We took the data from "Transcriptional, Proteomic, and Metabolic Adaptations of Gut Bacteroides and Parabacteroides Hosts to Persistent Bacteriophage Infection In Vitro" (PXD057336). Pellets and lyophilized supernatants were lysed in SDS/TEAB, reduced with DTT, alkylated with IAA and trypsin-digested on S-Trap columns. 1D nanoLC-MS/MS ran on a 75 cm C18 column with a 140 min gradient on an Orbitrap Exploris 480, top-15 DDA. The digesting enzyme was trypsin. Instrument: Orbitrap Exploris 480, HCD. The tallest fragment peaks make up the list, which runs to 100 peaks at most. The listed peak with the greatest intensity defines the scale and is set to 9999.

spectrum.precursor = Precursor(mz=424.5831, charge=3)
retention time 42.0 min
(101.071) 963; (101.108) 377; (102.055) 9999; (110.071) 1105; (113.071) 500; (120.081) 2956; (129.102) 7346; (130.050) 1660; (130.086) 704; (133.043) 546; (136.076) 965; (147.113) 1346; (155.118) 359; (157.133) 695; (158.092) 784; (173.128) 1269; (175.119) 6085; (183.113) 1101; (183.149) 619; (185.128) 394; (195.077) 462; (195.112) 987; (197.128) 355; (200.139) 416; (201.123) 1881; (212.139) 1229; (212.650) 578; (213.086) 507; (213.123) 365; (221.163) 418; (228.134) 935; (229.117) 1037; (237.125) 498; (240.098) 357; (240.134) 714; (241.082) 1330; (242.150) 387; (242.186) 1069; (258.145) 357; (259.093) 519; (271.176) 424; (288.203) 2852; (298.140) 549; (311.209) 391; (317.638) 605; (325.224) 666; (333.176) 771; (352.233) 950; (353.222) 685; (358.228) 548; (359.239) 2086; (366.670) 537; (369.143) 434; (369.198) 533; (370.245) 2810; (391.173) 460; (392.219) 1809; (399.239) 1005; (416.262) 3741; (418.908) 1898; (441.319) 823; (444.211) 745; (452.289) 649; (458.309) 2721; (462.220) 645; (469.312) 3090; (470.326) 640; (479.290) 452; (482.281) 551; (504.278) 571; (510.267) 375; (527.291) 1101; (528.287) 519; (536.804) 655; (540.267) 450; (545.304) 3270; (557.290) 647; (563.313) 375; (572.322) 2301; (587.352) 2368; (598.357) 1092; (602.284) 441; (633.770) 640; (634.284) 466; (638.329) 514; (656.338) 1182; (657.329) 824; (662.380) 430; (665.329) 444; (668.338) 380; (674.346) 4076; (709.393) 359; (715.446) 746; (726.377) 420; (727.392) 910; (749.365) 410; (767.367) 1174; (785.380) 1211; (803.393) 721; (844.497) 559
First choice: KADLEKEVALR (prob. 0.50) / KADLEKEVAIR (prob. 0.50)
I/L variants: identical fragment masses.
Neutral mass: 1270.727 Da
Assigned peaks for the first candidate:
y1 175.119
y2 288.203
y3 359.239
y4 458.309
y5 587.352
y6 715.446
y6^2+ 358.228
y7 844.497
y8^2+ 479.290
y9^2+ 536.804
y10^2+ 572.322
b2 200.139
b5 557.290
y1-NH3 158.092
y2-NH3 271.176
y9-NH3^2+ 528.287
y10-H2O^2+ 563.313
b2-NH3 183.113
b3-NH3 298.140
b5-NH3 540.267
a1 101.108
precursor-NH3^3+ 418.908
imm(E) 102.055
Probable co-eluting peptide: KIQVEEEQLR (3+, m/z 424.57): b2 242.186, b3 370.245, y3 416.262, b4 469.312, y4 545.304, b5 598.357, y5 674.346, y6 803.393